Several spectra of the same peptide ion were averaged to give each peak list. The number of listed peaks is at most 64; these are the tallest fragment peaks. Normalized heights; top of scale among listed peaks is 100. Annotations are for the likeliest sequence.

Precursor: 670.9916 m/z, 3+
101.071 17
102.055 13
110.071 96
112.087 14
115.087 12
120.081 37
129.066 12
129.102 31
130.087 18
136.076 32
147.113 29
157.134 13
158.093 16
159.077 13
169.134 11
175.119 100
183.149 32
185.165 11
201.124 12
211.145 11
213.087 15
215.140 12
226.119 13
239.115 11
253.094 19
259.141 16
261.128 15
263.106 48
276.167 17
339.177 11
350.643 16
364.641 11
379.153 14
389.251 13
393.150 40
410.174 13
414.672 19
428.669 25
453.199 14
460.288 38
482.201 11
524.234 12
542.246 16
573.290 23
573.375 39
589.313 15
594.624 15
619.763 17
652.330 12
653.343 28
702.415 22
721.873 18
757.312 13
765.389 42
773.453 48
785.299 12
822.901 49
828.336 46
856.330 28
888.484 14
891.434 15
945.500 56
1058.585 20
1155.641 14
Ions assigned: 101.071: a2, 102.055: Imm-E, 110.071: Imm-H, 112.087: Imm-R-NH3, 129.066: b2, 158.093: y1-NH3, 159.077: internal GT, 175.119: y1, 183.149: internal PL-CO, 211.145: internal PL, 215.140: internal LT, 226.119: internal GAP, 239.115: internal TH, 259.141: y2-NH3, 276.167: y2, 364.641: b7(2+), 389.251: y3, 393.150: b8(2+), 428.669: b9(2+), 460.288: y4, 573.375: y5, 594.624: y17(3+), 619.763: b13(2+), 702.415: y6, 773.453: y7, 785.299: b8, 822.901: y16(2+), 828.336: a9, 856.330: b9, 888.484: y8, 891.434: y17(2+), 945.500: y9, 1058.585: y10, 1155.641: y11
Rank 1: AGTHDSHGAPLGDAEIALTR, carrying a sodium ion in place of a proton (+21.982 Da) at an undetermined site
ID confidence: 0.99
From protein: Transketolase 1 (tktA, P27302)

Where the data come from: This sample is of Escherichia coli origin. Acquired with HCD fragmentation.